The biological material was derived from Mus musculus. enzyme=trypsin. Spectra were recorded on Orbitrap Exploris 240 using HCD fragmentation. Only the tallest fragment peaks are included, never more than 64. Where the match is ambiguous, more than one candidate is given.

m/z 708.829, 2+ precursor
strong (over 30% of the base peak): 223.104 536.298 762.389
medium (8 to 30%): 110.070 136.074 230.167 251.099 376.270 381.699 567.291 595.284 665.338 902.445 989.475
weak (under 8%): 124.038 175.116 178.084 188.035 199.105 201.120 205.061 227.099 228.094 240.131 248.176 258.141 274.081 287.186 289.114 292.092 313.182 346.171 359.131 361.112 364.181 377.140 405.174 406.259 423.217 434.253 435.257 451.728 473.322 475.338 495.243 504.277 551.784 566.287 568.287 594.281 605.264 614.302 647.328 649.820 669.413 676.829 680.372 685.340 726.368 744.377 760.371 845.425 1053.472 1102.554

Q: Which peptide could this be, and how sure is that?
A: SYLSGM[+15.9949]PEC[+57.0215]K[+229.1629]
P(correct): 0.99
Next best: -

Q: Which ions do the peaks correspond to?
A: 136.074 [imm(Y)] | 199.105 [PE-CO internal] | 201.120 [LS internal] | 205.061 [GM[+15.9949] internal] | 223.104 [a2+] | 227.099 [PE internal] | 230.167 [cleaved tag] | 240.131 [LSG-H2O internal] | 251.099 [b2+] | 258.141 [LSG internal] | 274.081 [SGM[+15.9949]-H2O internal] | 292.092 [SGM[+15.9949] internal] | 346.171 [b3-H2O+] | 364.181 [b3+] | 376.270 [y1+] | 405.174 [LSGM[+15.9949] internal] | 536.298 [y2+] | 647.328 [y3-H2O+] | 665.338 [y3+] | 676.829 [precursor-CH4SO++] | 744.377 [y4-H2O+] | 762.389 [y4+] | 845.425 [y5-CH4SO+] | 902.445 [y6-CH4SO+] | 989.475 [y7-CH4SO+] | 1053.472 [y7+] | 1102.554 [y8-CH4SO+]

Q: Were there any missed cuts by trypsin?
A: Missed cleavages: none.

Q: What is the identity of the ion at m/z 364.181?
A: m/z 364.181 is assigned as b3+, that is, the first 3 residues (SYL), charge 1+.